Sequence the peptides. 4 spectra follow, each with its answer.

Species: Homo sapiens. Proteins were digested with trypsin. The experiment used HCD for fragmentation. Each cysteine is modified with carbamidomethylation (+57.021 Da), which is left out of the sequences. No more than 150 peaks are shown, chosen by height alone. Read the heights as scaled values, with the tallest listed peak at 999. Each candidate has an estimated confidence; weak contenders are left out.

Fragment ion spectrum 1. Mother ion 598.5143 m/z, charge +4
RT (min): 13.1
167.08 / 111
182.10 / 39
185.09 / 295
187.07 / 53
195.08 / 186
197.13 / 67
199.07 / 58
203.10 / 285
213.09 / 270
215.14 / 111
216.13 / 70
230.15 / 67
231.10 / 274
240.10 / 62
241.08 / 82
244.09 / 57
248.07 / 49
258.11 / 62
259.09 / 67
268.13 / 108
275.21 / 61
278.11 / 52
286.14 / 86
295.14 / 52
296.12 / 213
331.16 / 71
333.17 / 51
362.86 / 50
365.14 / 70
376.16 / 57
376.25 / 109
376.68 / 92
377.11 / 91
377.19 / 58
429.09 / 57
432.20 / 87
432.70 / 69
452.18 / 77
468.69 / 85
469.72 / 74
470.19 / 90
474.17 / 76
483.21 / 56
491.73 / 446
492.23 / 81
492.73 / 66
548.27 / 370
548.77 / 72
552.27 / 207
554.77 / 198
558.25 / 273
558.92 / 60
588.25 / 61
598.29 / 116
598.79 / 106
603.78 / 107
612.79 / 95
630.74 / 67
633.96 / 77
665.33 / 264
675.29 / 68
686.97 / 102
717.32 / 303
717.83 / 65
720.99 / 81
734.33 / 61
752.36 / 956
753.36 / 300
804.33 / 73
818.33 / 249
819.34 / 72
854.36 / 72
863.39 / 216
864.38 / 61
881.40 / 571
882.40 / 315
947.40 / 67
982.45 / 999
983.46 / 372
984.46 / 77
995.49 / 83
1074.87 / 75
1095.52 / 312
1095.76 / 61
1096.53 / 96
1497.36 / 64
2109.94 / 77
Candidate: ETTCSKESNEELTESCETKK picked at isotope +1
Posterior probability: 90%
Other candidates: -
Fragment assignments: 197.13 is internal LT-H2O | 203.10 is a2 | 213.09 is b2-H2O | 215.14 is internal LT | 216.13 is internal SK | 230.15 is internal TK | 231.10 is b2 | 241.08 is internal EE-H2O | 244.09 is internal NE | 248.07 is internal CS | 259.09 is internal EE | 275.21 is y2 | 333.17 is y5 2+ | 376.25 is y3 | 376.68 is y6 2+ | 377.19 is y6 2+ 13C | 432.20 is y7-H2O 2+ | 432.70 is y7-H2O 2+ 13C | 474.17 is b4-H2O | 491.73 is y8 2+ | 492.23 is y8 2+ 13C | 492.73 is y8 2+ 13C2 | 548.27 is y9 2+ | 548.77 is y9 2+ 13C | 603.78 is y10-H2O 2+ | 612.79 is y10 2+ | 665.33 is y5 | 686.97 is y17 3+ | 734.33 is y12 2+ | 752.36 is y6 | 753.36 is y6 13C | 818.33 is b7-H2O | 819.34 is b7-H2O 13C | 854.36 is b15-H2O 2+ | 863.39 is y7-H2O | 881.40 is y7 | 882.40 is y7 13C | 982.45 is y8 | 1095.52 is y9 | 1096.53 is y9 13C

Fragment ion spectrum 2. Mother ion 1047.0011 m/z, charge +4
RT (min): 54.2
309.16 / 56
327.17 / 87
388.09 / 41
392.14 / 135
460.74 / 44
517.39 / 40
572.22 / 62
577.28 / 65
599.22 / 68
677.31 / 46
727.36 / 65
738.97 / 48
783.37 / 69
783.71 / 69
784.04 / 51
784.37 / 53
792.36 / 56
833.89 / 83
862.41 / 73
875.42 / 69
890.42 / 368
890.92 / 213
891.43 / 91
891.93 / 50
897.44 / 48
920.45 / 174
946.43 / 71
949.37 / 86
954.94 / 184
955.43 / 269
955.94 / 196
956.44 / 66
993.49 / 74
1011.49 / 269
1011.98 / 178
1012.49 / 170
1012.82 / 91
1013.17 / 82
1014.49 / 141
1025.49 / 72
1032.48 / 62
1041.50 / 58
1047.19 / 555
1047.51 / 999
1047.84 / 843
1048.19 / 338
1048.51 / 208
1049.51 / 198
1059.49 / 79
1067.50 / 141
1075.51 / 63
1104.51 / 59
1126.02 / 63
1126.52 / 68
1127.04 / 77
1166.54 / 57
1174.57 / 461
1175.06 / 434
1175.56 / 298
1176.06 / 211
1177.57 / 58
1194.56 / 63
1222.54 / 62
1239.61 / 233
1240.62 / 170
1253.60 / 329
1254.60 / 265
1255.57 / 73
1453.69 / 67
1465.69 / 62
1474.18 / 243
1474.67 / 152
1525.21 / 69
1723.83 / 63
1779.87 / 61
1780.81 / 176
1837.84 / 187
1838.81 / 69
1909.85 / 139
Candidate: TLFEDAGYLKTPEENEPTQLEGGPDSLGFETLENCRK
Posterior probability: 90%
Other candidates: -
Fragment assignments: 309.16 is internal PTQ-H2O | 327.17 is internal PTQ | 392.14 is internal FED | 460.74 is y7 2+ | 577.28 is y4 | 677.31 is b6 | 727.36 is y12 2+ | 783.37 is y21 3+ | 783.71 is y21 3+ 13C | 784.04 is y21 3+ 13C2 | 890.42 is y16 2+ | 890.92 is y16 2+ 13C | 891.43 is y16 2+ 13C2 | 891.93 is y16 2+ 13C3 | 920.45 is y7 | 946.43 is y17-NH3 2+ | 954.94 is y17 2+ | 1011.49 is y18 2+ | 1032.48 is y8-NH3 | 1075.51 is y19 2+ | 1126.02 is y20 2+ | 1126.52 is y20 2+ 13C | 1174.57 is y21 2+ | 1194.56 is b21-H2O 2+ | 1239.61 is b11 | 1240.62 is b11 13C | 1253.60 is y10 | 1254.60 is y10 13C | 1453.69 is y12 | 1465.69 is b13 | 1779.87 is y16 | 1837.84 is b16

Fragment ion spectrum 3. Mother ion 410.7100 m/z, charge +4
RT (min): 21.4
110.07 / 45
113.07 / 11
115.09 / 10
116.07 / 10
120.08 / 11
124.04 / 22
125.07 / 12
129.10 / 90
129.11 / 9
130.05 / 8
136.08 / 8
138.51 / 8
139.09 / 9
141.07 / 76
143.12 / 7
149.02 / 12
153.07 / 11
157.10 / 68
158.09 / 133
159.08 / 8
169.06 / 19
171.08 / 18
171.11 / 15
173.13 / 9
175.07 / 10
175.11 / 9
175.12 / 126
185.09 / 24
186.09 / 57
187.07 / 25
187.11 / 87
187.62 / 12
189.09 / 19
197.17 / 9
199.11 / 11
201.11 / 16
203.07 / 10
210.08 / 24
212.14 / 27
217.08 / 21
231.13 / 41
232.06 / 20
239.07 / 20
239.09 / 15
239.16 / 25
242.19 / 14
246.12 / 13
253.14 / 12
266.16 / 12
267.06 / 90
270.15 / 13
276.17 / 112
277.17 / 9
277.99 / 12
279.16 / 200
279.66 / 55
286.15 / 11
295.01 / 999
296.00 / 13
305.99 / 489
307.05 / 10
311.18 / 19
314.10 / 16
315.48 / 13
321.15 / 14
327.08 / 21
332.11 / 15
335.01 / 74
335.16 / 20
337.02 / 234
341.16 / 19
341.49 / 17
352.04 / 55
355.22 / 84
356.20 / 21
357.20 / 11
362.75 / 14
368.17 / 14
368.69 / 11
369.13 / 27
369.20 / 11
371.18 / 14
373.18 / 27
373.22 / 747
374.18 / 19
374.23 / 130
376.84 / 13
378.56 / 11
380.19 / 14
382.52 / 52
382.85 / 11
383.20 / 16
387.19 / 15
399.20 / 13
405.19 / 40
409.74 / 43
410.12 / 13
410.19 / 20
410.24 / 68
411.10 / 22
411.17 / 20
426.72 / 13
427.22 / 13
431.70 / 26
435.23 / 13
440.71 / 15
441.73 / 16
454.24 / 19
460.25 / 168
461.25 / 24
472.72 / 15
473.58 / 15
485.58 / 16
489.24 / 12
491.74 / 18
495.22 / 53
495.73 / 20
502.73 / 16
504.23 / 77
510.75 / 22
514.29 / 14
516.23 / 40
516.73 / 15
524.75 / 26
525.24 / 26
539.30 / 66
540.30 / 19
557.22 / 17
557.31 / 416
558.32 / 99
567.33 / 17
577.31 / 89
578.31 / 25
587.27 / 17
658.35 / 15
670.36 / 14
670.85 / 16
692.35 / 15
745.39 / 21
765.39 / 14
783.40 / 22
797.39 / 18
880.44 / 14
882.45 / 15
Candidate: NADSEIKHSTPSPTR
Posterior probability: 99%
Other candidates: -
Fragment assignments: 110.07 is immonium H | 157.10 is internal PS-CO | 158.09 is a2 | 159.08 is internal AD-CO | 169.06 is b2-NH3 | 171.08 is internal ST-H2O | 171.11 is internal TP-CO | 175.07 is internal DS-CO | 175.12 is y1 | 185.09 is internal PS | 186.09 is b2 | 187.07 is internal AD | 187.11 is y3 2+ | 187.62 is y3 2+ 13C | 189.09 is internal ST | 199.11 is internal TP | 203.07 is internal DS | 217.08 is internal SE | 242.19 is internal IK | 270.15 is y5-H2O 2+ | 276.17 is y2 | 279.16 is y5 2+ | 279.66 is y5 2+ 13C | 314.10 is internal DSE-H2O | 332.11 is internal DSE | 355.22 is y3-H2O | 356.20 is y3-NH3 | 357.20 is y3-NH3 13C | 371.18 is b7-NH3 2+ | 373.18 is internal STPS | 373.22 is y3 | 374.23 is y3 13C | 441.73 is y8 2+ | 454.24 is internal KHST | 460.25 is y4 | 461.25 is y4 13C | 485.58 is y13 3+ | 489.24 is b14 3+ | 491.74 is b9 2+ | 539.30 is y5-H2O | 540.30 is y5-H2O 13C | 557.31 is y5 | 558.32 is y5 13C | 658.35 is y6 | 670.36 is y12 2+ | 745.39 is y7 | 882.45 is y8

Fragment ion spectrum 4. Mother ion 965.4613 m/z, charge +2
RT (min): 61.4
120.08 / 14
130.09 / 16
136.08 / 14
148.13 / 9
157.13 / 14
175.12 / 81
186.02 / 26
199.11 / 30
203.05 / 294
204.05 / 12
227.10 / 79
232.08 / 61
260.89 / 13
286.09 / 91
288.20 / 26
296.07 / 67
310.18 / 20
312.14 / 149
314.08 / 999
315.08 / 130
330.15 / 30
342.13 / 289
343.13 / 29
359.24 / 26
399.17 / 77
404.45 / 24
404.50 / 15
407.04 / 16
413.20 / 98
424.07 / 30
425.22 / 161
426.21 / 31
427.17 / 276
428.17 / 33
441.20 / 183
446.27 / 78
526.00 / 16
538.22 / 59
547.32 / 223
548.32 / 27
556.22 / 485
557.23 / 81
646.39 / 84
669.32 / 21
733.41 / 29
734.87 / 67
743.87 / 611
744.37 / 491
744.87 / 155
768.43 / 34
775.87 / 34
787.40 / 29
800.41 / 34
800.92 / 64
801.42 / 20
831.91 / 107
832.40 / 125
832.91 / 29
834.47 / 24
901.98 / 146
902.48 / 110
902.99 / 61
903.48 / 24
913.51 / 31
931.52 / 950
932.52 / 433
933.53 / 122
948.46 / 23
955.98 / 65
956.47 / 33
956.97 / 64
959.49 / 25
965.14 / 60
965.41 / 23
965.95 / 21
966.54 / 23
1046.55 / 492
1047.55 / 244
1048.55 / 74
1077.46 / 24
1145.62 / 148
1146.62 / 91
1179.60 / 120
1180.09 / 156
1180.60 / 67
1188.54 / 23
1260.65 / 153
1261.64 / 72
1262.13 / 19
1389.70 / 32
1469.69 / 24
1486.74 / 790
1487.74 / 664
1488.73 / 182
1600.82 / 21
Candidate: (ac)-CQLPEDVDPTSVTSALR
Posterior probability: 99%
Other candidates: -
Fragment assignments: 175.12 is y1 | 199.11 is internal PT | 203.05 is b1 | 204.05 is b1 13C | 227.10 is internal PE | 288.20 is y2 | 314.08 is b2-NH3 | 315.08 is b2-NH3 13C | 342.13 is internal PED | 343.13 is internal PED 13C | 359.24 is y3 | 413.20 is internal VDPT | 427.17 is b3-NH3 | 428.17 is b3-NH3 13C | 441.20 is internal PEDV | 446.27 is y4 | 547.32 is y5 | 548.32 is y5 13C | 556.22 is internal PEDVD | 557.23 is internal PEDVD 13C | 646.39 is y6 | 733.41 is y7 | 734.87 is y14-H2O 2+ | 743.87 is y14 2+ | 744.37 is y14 2+ 13C | 744.87 is y14 2+ 13C2 | 800.41 is y15 2+ | 834.47 is y8 | 913.51 is y9-H2O | 931.52 is y9 | 932.52 is y9 13C | 933.53 is y9 13C2 | 956.47 is p-H2O 2+ | 956.97 is p-H2O 2+ 13C | 1046.55 is y10 | 1047.55 is y10 13C | 1048.55 is y10 13C2 | 1145.62 is y11 | 1146.62 is y11 13C | 1260.65 is y12 | 1389.70 is y13 | 1486.74 is y14 | 1487.74 is y14 13C | 1488.73 is y14 13C2